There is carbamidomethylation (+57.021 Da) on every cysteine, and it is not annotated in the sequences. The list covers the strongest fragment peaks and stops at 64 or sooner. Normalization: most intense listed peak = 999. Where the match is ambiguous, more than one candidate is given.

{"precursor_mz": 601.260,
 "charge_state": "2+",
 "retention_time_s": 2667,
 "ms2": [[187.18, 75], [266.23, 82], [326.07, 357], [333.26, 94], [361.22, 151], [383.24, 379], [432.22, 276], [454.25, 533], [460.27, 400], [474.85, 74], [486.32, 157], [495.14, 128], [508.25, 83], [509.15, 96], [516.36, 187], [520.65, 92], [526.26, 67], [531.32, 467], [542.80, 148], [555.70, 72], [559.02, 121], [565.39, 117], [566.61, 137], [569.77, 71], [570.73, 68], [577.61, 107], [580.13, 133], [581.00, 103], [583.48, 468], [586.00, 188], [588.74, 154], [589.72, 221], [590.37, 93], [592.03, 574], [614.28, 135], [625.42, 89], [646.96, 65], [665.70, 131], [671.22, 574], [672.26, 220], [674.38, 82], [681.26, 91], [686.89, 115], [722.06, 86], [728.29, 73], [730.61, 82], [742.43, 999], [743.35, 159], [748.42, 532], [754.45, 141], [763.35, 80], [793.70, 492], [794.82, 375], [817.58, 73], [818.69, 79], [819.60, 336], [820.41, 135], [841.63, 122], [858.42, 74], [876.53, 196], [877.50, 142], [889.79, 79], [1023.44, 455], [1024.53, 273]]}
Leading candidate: VGGFVAGCAGFC
Conf.: 0.99
Other candidates: none in contention
Mods: only the fixed ones; Theoretical neutral mass: 1200.5056 Da; Share of listed intensity explained: 59%; Taxon: Acanthamoeba castellanii; Measured neutral mass: 1200.505 Da; Cleavage: one end was not made by the enzyme
What each peak is: 326.07 (y2+); 383.24 (y3+); 454.25 (y4+); 614.28 (y5+); 671.22 (y6+); 742.43 (y7+); 841.63 (y8+); 361.22 (b4+); 460.27 (b5+); 531.32 (b6+); 748.42 (b8+); 819.60 (b9+); 876.53 (b10+); 1023.44 (b11+); 858.42 (b10-H2O+); 333.26 (a4+); 432.22 (a5+); 592.03 (p-H2O++); 672.26 (y6+ isotope); 743.35 (y7+ isotope); 820.41 (b9+ isotope); 877.50 (b10+ isotope); 1024.53 (b11+ isotope)

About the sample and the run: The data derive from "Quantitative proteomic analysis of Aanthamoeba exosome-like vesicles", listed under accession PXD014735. The material is from Acanthamoeba castellanii. EVs isolated from cell-free PYG culture medium by centrifugation and exosome isolation reagent; 10 µg protein reduced, alkylated, trypsin digested in solution, desalted; nanoLC-LTQ-Orbitrap, CID, label-free. Conditions of this sample: strain: ATCC 30010; material: extracellular vesicles from culture supernatant; medium: PYG medium (proteose peptone yeast extract glucose); extract: exosome-like vesicle protein, trypsin digest, desalted. The proteins were cleaved with trypsin. Instrument: LTQ Orbitrap; fragmentation: CID. MS2 resolution: low (0.5 m/z tolerance).